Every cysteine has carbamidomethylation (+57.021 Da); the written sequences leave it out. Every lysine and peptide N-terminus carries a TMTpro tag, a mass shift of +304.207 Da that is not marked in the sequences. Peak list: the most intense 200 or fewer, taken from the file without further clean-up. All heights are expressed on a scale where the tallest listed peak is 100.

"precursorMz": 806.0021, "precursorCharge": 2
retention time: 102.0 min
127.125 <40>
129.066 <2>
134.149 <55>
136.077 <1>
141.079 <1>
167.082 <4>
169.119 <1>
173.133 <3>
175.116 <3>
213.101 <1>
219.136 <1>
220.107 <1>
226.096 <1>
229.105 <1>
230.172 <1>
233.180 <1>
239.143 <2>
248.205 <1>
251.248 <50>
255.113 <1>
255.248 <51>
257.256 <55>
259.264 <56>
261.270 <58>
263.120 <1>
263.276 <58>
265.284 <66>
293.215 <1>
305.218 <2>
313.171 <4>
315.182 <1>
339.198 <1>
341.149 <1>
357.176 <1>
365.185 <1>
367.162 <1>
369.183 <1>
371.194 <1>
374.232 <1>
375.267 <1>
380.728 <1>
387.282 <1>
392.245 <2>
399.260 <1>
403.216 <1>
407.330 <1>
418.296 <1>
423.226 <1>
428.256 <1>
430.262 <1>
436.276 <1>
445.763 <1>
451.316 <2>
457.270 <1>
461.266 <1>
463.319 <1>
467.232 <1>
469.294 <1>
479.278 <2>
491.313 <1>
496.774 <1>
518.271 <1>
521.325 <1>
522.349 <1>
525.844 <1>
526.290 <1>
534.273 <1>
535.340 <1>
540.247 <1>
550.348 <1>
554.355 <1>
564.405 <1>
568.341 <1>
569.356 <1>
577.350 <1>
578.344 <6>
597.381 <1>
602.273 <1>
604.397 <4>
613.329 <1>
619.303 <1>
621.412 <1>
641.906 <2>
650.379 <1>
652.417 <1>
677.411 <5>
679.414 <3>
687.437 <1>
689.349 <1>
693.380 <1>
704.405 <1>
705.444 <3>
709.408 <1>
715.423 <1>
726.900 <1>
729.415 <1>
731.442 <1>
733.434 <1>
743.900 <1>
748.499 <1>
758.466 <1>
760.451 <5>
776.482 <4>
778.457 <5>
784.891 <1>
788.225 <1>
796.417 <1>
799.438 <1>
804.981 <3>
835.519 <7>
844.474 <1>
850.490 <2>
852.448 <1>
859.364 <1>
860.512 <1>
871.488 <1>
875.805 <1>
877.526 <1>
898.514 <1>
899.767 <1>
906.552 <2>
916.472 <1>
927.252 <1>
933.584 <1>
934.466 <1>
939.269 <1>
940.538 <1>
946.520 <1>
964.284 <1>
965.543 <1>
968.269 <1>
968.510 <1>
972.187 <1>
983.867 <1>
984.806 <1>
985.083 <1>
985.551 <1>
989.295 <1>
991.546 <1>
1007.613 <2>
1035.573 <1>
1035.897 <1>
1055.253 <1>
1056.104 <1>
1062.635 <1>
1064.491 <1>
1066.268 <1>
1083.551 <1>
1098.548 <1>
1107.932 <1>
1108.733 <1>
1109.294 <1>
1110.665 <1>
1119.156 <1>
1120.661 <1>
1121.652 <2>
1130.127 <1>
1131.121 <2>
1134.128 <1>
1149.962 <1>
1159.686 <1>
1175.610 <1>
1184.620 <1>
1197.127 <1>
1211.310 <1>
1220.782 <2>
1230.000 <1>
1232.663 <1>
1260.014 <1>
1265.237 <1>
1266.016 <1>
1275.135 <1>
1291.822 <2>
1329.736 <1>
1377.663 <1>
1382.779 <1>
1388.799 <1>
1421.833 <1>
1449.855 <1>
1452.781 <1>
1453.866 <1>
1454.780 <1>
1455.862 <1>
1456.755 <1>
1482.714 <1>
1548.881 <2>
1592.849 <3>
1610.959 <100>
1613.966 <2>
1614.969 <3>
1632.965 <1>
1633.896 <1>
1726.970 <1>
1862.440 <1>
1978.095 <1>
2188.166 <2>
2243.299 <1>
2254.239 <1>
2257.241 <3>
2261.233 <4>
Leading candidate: SVLTAPSSLK
How sure: high
Modified residues: only the fixed ones; Theoretical neutral mass: 1609.9900 Da; Share of listed intensity explained: 16%; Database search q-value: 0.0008; Measured neutral mass: 1609.990 Da; Residues the ladder does not order: P6-S8
Matched peaks:
127.125 reporter
134.149 reporter
392.245 b(1)
451.316 y(1)
463.319 a(2)
491.313 b(2)
564.405 y(2)
604.397 b(3)
687.437 b(4)-H2O
705.444 b(4)
758.466 b(5)-H2O
776.482 b(5)
835.519 y(5)
906.552 y(6)

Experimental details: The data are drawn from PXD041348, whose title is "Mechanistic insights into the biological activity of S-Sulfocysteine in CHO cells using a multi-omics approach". Origin (species): Cricetulus griseus. Experimental condition: run type: fraction series; strain: CHO-K1 GS; material: cells; extract: tryptic peptides, high pH reversed-phase fraction; fraction: fraction 4. The digesting enzyme was trypsin. The experiment used timsTOF Pro as its mass spectrometer.